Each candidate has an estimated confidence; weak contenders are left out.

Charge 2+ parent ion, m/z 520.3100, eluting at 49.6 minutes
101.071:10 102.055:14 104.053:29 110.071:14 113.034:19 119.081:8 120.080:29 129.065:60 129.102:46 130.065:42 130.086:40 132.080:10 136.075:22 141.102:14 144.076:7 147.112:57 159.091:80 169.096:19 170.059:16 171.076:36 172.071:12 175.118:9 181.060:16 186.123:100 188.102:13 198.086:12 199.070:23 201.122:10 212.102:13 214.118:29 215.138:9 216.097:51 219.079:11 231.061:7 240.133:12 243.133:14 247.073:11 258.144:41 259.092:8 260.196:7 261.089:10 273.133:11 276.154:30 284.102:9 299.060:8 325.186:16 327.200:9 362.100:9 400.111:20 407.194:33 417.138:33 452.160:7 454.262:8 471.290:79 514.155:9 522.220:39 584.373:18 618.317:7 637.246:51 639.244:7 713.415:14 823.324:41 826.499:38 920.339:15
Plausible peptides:
  NVLEIPNLK (confidence 99%)
PTMs: none
Theoretical neutral mass: 1038.6073 Da
Share of listed intensity explained: 32%
Bonds covered: 6 of 8
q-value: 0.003
Precursor neutral mass: 1038.605 Da
Cleavage: one end was not made by the enzyme
Peak labels: 102.055 (imm(E)), 129.102 (y1-H2O), 130.086 (y1-NH3), 147.112 (y1), 186.123 (a2), 214.118 (b2), 260.196 (y2), 325.186 (IPN internal), 327.200 (b3), 454.262 (y4-NH3), 471.290 (y4), 584.373 (y5), 713.415 (y6), 826.499 (y7)

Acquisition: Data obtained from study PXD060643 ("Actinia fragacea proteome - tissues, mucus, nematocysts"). Derived from Actinia fragacea. Recorded for this sample: extract: SDT buffer protein extract, trypsin digest. Proteins were digested with trypsin. MS2 spectra: HCD, acquired on Q Exactive HF.